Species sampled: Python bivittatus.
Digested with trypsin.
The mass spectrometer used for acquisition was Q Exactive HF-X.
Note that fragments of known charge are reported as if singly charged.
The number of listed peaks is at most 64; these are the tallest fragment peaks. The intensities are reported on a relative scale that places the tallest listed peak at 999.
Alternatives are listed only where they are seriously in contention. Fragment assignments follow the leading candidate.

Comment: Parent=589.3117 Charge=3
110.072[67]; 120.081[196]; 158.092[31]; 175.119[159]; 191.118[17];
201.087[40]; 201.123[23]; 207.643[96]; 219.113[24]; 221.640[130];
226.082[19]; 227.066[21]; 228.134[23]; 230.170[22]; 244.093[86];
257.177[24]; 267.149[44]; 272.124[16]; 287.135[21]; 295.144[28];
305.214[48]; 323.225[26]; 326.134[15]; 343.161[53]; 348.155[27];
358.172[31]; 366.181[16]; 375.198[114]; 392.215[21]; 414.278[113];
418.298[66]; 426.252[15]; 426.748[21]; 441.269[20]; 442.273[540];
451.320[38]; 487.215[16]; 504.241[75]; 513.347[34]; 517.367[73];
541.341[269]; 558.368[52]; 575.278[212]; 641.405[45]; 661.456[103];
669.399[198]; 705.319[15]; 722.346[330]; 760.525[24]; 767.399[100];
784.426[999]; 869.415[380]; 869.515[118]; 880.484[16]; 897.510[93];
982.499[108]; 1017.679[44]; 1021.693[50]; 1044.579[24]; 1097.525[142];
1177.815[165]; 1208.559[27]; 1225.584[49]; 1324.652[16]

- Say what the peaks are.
  175.119 -> y1 | 375.198 -> y3 | 504.241 -> y4 | 575.278 -> y5 | 722.346 -> y6 | 869.415 -> y7 | 982.499 -> y8 | 1097.525 -> y9 | 1225.584 -> y10 | 1324.652 -> y11 | 442.273 -> b1 | 221.640 -> b1²⁺ | 541.341 -> b2 | 669.399 -> b3 | 784.426 -> b4 | 897.510 -> b5 | 1044.579 -> b6 | 158.092 -> y1-NH3 | 287.135 -> y2-NH3 | 358.172 -> y3-NH3 | 487.215 -> y4-NH3 | 705.319 -> y6-NH3 | 1208.559 -> y10-NH3 | 767.399 -> b4-NH3 | 880.484 -> b5-NH3 | 414.278 -> a1 | 513.347 -> a2 | 641.405 -> a3 | 869.515 -> a5 | 191.118 -> internal-FA-CO | 201.087 -> internal-AE | 219.113 -> internal-FA | 228.134 -> internal-VQ | 244.093 -> internal-QD | 267.149 -> internal-FF-CO | 272.124 -> internal-AEA | 295.144 -> internal-FF | 343.161 -> internal-VQD | 348.155 -> internal-FAE | 366.181 -> internal-FFA | 110.072 -> imm. H | 120.081 -> imm. F | 305.214 -> whole tag

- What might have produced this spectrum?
  * [+304.2071]-HVQDIFFAEAER 99%

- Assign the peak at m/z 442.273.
  The identity of the m/z 442.273 peak is b1: the first residue (H), charge 1+.

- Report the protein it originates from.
  Collagen alpha-6(VI) chain (LOC103065903, A0A9F5IJ11), residues 416 to 427.

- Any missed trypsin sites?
  No.

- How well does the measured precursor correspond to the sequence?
  Compared with the calculated m/z (589.3113), the error amounts to +0.7 ppm.